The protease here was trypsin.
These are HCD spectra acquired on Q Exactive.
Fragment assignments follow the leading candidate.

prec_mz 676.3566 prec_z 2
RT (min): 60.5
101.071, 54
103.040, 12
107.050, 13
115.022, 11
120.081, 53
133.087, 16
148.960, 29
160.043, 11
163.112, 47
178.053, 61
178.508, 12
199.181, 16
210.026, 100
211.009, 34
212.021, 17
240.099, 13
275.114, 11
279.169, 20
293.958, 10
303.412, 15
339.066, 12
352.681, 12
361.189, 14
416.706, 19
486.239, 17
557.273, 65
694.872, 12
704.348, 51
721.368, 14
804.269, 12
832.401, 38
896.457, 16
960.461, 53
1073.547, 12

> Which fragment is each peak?
y2 +LF: 279.17
b4: 486.24
b5 +A: 557.27
b6 +F: 704.35
b7 +Q: 832.40
b8 +Q: 960.46
b9 +L: 1073.55
b8-CH4SO: 896.46
imm. Q: 101.07
imm. F: 120.08

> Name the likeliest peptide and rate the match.
  M[Oxidation]PLQAFQQLLF: high, 99%

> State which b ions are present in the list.
b4, b5, b6, b7, b8 and b9.

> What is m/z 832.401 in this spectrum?
It is b7 at m/z 832.401: the first 7 residues (MPLQAFQ), charge 1+.

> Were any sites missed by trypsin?
None present.

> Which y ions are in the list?
y2.